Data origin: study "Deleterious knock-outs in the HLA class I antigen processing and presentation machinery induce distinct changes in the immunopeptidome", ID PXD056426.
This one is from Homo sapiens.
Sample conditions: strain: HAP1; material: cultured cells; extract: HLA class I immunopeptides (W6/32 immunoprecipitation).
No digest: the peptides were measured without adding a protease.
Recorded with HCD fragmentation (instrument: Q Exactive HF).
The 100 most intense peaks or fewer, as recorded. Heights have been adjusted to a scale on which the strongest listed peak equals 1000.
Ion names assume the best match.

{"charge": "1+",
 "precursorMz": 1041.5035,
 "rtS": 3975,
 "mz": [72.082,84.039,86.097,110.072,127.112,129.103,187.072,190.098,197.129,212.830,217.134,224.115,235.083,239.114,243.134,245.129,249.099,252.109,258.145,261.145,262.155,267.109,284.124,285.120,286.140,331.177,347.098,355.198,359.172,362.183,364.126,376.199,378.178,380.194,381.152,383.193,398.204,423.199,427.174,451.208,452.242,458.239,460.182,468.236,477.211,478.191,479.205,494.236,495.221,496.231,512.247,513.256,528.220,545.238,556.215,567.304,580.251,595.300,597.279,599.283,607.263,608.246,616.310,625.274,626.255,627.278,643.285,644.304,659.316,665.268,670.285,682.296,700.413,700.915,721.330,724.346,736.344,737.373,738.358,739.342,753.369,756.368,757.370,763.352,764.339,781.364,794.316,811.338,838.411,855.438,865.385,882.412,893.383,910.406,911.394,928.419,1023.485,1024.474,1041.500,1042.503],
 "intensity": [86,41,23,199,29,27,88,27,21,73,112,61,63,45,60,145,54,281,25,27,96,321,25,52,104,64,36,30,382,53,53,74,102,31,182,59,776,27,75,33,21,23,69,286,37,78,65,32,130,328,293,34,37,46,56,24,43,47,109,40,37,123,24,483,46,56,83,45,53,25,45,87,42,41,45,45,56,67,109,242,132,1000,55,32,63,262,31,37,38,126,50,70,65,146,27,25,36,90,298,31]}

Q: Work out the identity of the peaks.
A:
mz,ion
261.145,y2 +EI
398.204,y3 +H
512.247,y4 +N
659.316,y5 +F
756.368,y6 +P
855.438,y7 +V
187.072,b2 +GE
286.140,b3 +V
383.193,b4 +P
644.304,b6 +FN
781.364,b7 +H
910.406,b8 +E
243.134,y2-H2O
380.194,y3-H2O
494.236,y4-H2O
495.221,y4-NH3
738.358,y6-H2O
739.342,y6-NH3
838.411,y7-NH3
627.278,b6-NH3
763.352,b7-H2O
764.339,b7-NH3
893.383,b8-NH3
258.145,a3
355.198,a4
616.310,a6
753.369,a7
882.412,a8
1023.485,parent-H2O
1024.474,parent-NH3
1041.500,parent
197.129,int(VP)
217.134,int(PF-CO)
224.115,int(NH-CO)
239.114,int(HE-CO)
245.129,int(PF)
249.099,int(HE-H2O)
252.109,int(NH)
267.109,int(HE)
359.172,int(PFN)
381.152,int(NHE)
458.239,int(VPFN)
496.231,int(PFNH)
528.220,int(FNHE)
625.274,int(PFNHE)
72.082,Imm-V
86.097,Imm-L/I
110.072,Imm-H
757.370,y6 13C
1042.503,parent 13C

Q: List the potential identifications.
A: GEVPFNHEI
Conf.: confident, 99%

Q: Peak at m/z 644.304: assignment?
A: For m/z 644.304, the assignment is b6: the first 6 residues (GEVPFN), charge 1+.

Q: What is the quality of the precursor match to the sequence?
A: Error in ppm: +3.4 (calculated m/z 1041.5000).